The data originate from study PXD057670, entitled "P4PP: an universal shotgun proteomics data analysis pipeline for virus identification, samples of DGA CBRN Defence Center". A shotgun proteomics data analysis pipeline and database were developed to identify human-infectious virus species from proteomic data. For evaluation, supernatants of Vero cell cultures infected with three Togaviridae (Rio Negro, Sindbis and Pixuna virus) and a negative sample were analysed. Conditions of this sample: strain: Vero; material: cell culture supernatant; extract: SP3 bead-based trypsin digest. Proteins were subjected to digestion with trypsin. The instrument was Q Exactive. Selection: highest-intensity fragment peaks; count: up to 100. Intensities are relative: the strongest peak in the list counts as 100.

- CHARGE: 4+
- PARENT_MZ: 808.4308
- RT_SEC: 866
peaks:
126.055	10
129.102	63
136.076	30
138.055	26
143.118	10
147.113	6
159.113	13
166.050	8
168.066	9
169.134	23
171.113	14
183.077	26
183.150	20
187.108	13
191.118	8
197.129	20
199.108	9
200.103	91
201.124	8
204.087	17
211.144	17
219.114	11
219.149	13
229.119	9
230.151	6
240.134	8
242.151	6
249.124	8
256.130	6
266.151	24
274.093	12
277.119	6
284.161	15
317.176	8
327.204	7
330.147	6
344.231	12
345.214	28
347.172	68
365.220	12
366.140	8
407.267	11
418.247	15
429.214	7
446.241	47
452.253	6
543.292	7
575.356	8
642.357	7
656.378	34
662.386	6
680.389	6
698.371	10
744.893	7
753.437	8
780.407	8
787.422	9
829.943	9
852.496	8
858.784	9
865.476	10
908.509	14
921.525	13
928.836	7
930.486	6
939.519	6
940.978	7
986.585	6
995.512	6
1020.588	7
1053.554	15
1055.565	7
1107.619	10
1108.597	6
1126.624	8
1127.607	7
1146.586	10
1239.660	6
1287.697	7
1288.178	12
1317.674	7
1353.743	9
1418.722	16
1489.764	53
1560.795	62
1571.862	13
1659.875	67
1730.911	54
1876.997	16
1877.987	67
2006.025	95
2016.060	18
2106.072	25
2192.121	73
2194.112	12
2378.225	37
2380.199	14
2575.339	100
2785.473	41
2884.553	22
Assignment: AQFVPLPVSVSVEFAVAATDCIAKEVVDPTK
How sure: 0.99
PTMs: none; Elemental formula: C147H236N34O45S; Explained intensity: 69%; Backbone bonds with an ion: 19 of 30; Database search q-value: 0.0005; From protein: Alpha-2-HS-glycoprotein (AHSG, P12763); Protein positions: 188-218; Observed mass: 3229.694 Da; Stretches of unproven order: A1-Q2, V10-S11, V12-E13, D20-K24, E25-D28, P29-T30
What each peak is: 2575.339 y25 | 200.103 b2 | 347.172 b3 | 1659.875 y16 | 1877.987 y18 | 129.102 y1-H2O | 1560.795 y15 | 1730.911 y17 | 1489.764 y14 | 446.241 b4 | 2785.473 y27 | 656.378 b6 | 345.214 y3 | 183.077 b2-NH3 | 2106.072 y20 | 266.151 int. PVS-H2O | 169.134 int. VP-CO | 2884.553 y28 | 183.150 int. PL-CO | 197.129 int. VP | 211.144 int. PL | 1418.722 y13 | 284.161 int. PVS | 1053.554 y20^2 | 418.247 a4 | 171.113 int. AV | 921.525 b9-H2O | 159.113 int. VS-CO | 187.108 int. VS | 1571.862 b15 | 1288.178 y25^2 | 407.267 int. VPLP | 219.114 int. FA | 1107.619 b11-H2O | 1146.586 y22^2 | 143.118 int. AV-CO | 229.119 int. VE | 787.422 y7 | 1353.743 b13 | 199.108 int. PT | 201.124 int. VE-CO | 852.496 b8 | 249.124 int. EF-CO | 753.437 b7 | 191.118 int. FA-CO | 543.292 b5 | 327.204 y3-H2O | 1317.674 y12 | 429.214 b4-NH3 | 1020.588 b10-H2O | 242.151 int. AVA | 939.519 b9 | 277.119 int. EF | 930.486 y18-H2O^2 | 330.147 b3-NH3 | 230.151 y2-H2O | 1108.597 b11-NH3 | 1239.660 y24^2 | 995.512 y19-NH3^2 | 147.113 y1